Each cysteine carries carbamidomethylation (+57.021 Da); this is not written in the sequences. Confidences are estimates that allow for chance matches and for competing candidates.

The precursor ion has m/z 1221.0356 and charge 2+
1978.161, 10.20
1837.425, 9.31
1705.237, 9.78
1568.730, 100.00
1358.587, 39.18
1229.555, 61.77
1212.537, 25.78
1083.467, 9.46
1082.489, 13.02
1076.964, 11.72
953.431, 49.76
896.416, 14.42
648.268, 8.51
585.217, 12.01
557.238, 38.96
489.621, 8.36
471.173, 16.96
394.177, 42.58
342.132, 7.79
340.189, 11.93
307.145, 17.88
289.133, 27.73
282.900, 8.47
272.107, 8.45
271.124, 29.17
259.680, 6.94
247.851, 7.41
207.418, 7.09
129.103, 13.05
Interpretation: CKPDEENPLEFEGPEIYSCK
P(correct): 99%
Chemical formula: C105H157N25O38S2
Theoretical neutral mass: 2440.0563 Da
Precursor mass error: +0.2 ppm
Bond coverage: 10 of 19
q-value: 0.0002
Organism: Trichoplusia ni
Precursor neutral mass: 2440.057 Da
What each peak is: 1568.730 y13, 1229.555 y10, 953.431 y8, 394.177 y3, 1358.587 y11, 557.238 y4, 271.124 b2-18, 289.133 b2, 1212.537 b10, 307.145 y2, 471.173 int PDEE, 896.416 y7, 129.103 y1-18, 1082.489 y9, 585.217 int PDEEN, 340.189 int PLE, 1076.964 y18(2+), 1083.467 b9, 272.107 b2-17, 342.132 int PDE

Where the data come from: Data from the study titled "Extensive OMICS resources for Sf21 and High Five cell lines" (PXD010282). The study's record names Spodoptera frugiperda and Trichoplusia ni. Experimental condition: strain: High Five; material: cells; extract: tryptic peptides, high pH reversed-phase prefractionated; method: MaxQuant Andromeda peak list, HCD FTMS. Peptides were produced with trypsin as the protease. Peaks come from MaxQuant's processed lists, in which most multiply charged fragments are given as 1+.